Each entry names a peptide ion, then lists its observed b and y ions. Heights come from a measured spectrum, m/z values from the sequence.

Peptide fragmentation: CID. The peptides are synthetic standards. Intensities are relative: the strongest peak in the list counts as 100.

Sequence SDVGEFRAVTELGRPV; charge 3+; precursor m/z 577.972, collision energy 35
203.066 4 b2
215.139 5 y2
271.176 1 y5++
302.135 6 b3
335.698 1 y6++
359.156 2 b4
371.240 4 y3
386.222 17 y7++
396.188 1 b7++
428.262 96 y4
431.706 4 b8++
435.756 1 y8++
481.241 44 b9++
488.199 7 b5
531.764 10 b10++
541.346 30 y5
549.325 6 y10++
596.286 38 b11++
622.859 17 y11++
635.267 3 b6
652.828 58 b12++
670.388 16 y6
681.338 6 b13++
687.380 13 y12++
715.891 100 y13++
759.389 23 b14++
765.425 47 y14++
771.436 45 y7
791.368 2 b7
822.939 1 y15++
862.405 5 b8
941.541 1 y9
961.474 15 b9
1062.521 3 b10
1191.564 3 b11

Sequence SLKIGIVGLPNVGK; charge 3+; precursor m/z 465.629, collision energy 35
201.123 2 b2
257.653 11 y5++
306.708 1 b6++
314.195 3 y6++
329.218 8 b3
342.706 17 y7++
356.242 13 b7++
384.753 11 b8++
392.240 17 y8++
417.246 2 y4
441.295 38 b9++
442.302 23 b4
448.782 2 y9++
499.324 2 b5
514.298 100 y5
596.377 3 b12++
597.882 11 y12++
612.408 24 b6
624.887 2 b13++
627.382 6 y6
684.404 33 y7
711.476 10 b7
768.498 22 b8
783.472 2 y8
881.582 4 b9

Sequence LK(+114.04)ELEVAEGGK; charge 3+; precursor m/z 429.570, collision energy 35
147.113 1 y1
204.134 1 y2
231.121 13 y5++
243.140 5 b3++
261.156 21 y3
280.656 62 y6++
299.682 7 b4++
345.177 4 y7++
356.229 5 b2
364.203 54 b5++
390.198 46 y4
401.719 4 y8++
413.737 92 b6++
449.256 19 b7++
461.235 100 y5
466.240 3 y9++
485.272 4 b3
513.777 11 b8++
542.288 4 b9++
560.304 63 y6
570.798 1 b10++
587.309 8 y10++
598.356 13 b4
689.346 4 y7
727.398 49 b5
826.467 9 b6

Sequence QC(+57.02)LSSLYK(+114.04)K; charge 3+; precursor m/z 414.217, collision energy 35
147.113 4 y1
195.129 1 y2++
276.661 29 y3++
289.096 2 b2
333.203 30 y4++
376.719 31 y5++
389.251 77 y2
402.181 37 b3
420.235 23 y6++
476.777 23 y7++
489.213 5 b4
547.769 3 b8++
552.314 100 y3
556.792 5 y8++
576.245 31 b5
665.398 8 y4
689.329 12 b6
752.430 2 y5

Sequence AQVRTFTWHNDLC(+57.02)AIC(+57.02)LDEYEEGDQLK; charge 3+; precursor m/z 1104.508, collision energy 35
345.177 2 y6++
388.255 5 y3
455.272 2 b4
503.282 3 y4
556.320 2 b5
560.304 13 y5
564.291 7 b9++
621.312 20 b10++
669.807 9 y11++
678.826 65 b11++
689.346 11 y6
703.389 5 b6
735.368 34 b12++
749.822 4 y12++
804.436 11 b7
806.364 15 y13++
815.383 48 b13++
818.389 15 y7
841.883 8 y14++
850.902 90 b14++
907.444 100 b15++
921.898 2 y15++
978.440 5 y16++
981.452 19 y8
987.459 38 b16++
990.516 31 b8
1035.953 8 y17++
1044.001 33 b17++
1092.975 17 y18++
1110.495 6 y9
1127.574 20 b9
1161.504 20 y19++
1166.036 33 b19++
1225.522 39 y10
1241.617 6 b10
1247.568 14 b20++
1254.544 6 y20++
1305.068 3 y21++
1312.089 28 b21++
1338.606 30 y11
1356.644 10 b11
1376.610 9 b22++
1378.602 10 y22++
1405.121 2 b23++
1429.126 2 y23++
1462.634 28 b24++
1469.728 7 b12
1498.637 69 y12
1526.664 9 b25++
1556.711 1 y25++
1583.206 13 b26++
1611.721 22 y13
1629.759 3 b13
1682.758 20 y14
1700.796 2 b14
1813.880 5 b15
1842.788 15 y15
1955.873 7 y16

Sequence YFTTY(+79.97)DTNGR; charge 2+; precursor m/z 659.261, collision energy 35
232.140 6 y2
281.633 2 y5++
311.139 26 b2
346.183 5 y3
403.147 1 y6++
412.187 16 b3
447.231 17 y4
453.671 5 y7++
504.195 69 y8++
513.234 10 b4
562.258 17 y5
577.729 9 y9++
756.264 7 b5
805.288 25 y6
871.291 7 b6
906.335 41 y7
972.339 3 b7
1007.383 100 y8
1086.382 3 b8
1143.403 2 b9
1154.451 19 y9

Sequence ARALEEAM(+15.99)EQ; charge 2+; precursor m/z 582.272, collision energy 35
228.146 7 b2
276.119 18 y2
299.183 4 b3
371.198 2 b7++
412.267 44 b4
423.154 44 y3
444.716 12 b8++
494.192 34 y4
509.237 46 b9++
541.309 87 b5
546.753 12 y9++
623.234 29 y5
670.352 54 b6
741.389 60 b7
752.277 24 y6
865.361 4 y7
888.424 100 b8
936.398 13 y8
1017.467 91 b9

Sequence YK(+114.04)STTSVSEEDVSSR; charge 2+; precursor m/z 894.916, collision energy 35
262.151 1 y2
349.183 17 y3
406.208 34 b2
441.222 3 b7++
448.251 21 y4
493.241 12 b3
549.259 1 b9++
563.278 12 y5
594.288 7 b4
692.321 19 y6
695.336 17 b5
720.828 2 b12++
764.344 4 b13++
782.368 12 b6
813.384 15 y14++
821.364 16 y7
881.436 37 b7
908.396 87 y8
968.468 7 b8
1007.464 27 y9
1094.496 47 y10
1097.511 10 b9
1195.544 23 y11
1226.554 10 b10
1296.591 22 y12
1341.580 13 b11
1383.623 100 y13
1440.649 20 b12
1527.681 3 b13
1614.713 2 b14

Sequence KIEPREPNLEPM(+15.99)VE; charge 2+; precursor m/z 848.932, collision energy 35
371.229 5 b3
425.743 1 b7++
468.282 2 b4
482.764 12 b8++
491.217 45 y4
539.306 1 b9++
603.828 7 b10++
620.260 2 y5
624.383 4 b5
652.354 3 b11++
663.822 3 y11++
725.872 16 b12++
728.343 1 y12++
733.344 1 y6
753.425 13 b6
775.406 50 b13++
784.885 16 y13++
944.439 4 y8
964.521 2 b8
1077.605 13 b9
1206.648 100 b10
1229.583 2 y10
1303.700 2 b11
1326.636 22 y11
1455.678 3 y12
1568.762 2 y13